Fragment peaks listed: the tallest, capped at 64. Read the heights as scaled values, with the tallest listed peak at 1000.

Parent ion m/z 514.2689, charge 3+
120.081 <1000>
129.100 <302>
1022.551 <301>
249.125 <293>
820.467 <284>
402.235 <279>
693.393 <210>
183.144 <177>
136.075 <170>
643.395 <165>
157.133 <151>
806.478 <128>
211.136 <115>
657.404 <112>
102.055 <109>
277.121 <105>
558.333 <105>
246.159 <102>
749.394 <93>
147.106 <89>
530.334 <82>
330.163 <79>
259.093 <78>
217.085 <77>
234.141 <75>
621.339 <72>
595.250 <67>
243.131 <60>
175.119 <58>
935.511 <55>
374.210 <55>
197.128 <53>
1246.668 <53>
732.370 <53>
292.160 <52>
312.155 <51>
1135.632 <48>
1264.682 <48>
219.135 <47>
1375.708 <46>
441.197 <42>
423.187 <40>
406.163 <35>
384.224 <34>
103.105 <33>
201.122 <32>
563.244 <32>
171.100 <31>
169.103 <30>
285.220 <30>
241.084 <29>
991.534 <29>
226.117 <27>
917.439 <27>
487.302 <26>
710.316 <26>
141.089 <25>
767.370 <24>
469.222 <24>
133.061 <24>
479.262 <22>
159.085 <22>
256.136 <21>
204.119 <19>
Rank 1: FEELSEIYKPASK (very high)
Modifications: none
Precursor error: +1.8 ppm
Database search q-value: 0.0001
Neutral mass: 1539.785 Da
Peak annotations:
| m/z | ion |
|---|---|
| 102.055 | immonium E |
| 120.081 | immonium F |
| 136.075 | immonium Y |
| 201.122 | int. LS |
| 234.141 | y2 |
| 241.084 | int. EE-H2O |
| 249.125 | a2 |
| 259.093 | int. EE |
| 277.121 | b2 |
| 384.224 | y4-H2O |
| 402.235 | y4 |
| 406.163 | b3 |
| 530.334 | y5 |
| 693.393 | y6 |
| 806.478 | y7 |
| 935.511 | y8 |
| 1022.551 | y9 |
| 1135.632 | y10 |
| 1246.668 | y11-H2O |
| 1264.682 | y11 |
| 1375.708 | y12-H2O |

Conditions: Proteolysis was carried out with trypsin.